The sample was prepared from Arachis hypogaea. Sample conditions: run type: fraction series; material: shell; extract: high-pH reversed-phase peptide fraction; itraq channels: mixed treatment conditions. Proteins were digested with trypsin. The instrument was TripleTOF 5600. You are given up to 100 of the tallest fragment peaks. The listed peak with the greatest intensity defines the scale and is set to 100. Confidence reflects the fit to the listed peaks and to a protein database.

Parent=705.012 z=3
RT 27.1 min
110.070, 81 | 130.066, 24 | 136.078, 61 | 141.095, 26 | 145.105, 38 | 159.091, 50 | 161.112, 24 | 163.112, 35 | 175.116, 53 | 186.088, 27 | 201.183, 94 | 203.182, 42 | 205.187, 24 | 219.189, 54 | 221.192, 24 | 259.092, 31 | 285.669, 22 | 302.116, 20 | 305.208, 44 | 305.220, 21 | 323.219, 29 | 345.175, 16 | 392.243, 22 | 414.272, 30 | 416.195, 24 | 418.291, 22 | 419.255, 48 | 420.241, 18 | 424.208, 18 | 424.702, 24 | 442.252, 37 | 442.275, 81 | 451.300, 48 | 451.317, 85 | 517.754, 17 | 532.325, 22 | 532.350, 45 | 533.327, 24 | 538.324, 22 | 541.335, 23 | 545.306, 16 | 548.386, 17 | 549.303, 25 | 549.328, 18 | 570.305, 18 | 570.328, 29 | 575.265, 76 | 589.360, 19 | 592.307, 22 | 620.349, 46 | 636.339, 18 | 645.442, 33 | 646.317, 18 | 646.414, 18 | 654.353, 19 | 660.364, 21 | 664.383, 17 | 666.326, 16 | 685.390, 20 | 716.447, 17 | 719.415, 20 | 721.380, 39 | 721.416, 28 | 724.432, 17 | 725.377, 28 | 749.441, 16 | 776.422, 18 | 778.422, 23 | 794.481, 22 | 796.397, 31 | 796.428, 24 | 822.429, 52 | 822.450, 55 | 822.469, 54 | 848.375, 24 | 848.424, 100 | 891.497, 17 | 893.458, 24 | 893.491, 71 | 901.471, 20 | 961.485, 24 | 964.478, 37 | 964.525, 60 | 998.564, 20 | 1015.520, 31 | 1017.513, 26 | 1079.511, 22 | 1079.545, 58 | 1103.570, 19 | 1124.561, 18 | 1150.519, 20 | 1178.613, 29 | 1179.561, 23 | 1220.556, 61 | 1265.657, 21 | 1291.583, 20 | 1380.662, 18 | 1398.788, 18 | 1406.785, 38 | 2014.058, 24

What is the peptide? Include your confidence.
1. [iTRAQ8plex]-HQYDWDAATTANFLR 99%

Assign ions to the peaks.
110.070 [imm. H], 136.078 [imm. Y], 159.091 [imm. W], 175.116 [y1], 285.669 [b2^2], 345.175 [AATT internal], 414.272 [a1], 416.195 [b4-NH3^2], 442.275 [b1], 517.754 [b5^2], 570.328 [b2], 575.265 [b6^2], 620.349 [y5], 822.450 [y7], 848.424 [b4], 893.491 [y8], 964.525 [y9], 1079.545 [y10], 1220.556 [b7], 1291.583 [b8], 1380.662 [y12]

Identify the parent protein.
Xylose isomerase (Ahy_B03g064806, A0A445A0D9), residues 306 to 320; the same sequence is also encoded elsewhere (other genes: 4).

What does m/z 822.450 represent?
m/z 822.450: y7, the last 7 residues (TTANFLR), charge 1+.

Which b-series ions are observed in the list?
b1, b2, b4, b5, b6, b7 and b8.

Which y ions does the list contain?
y1, y5, y7, y8, y9, y10 and y12.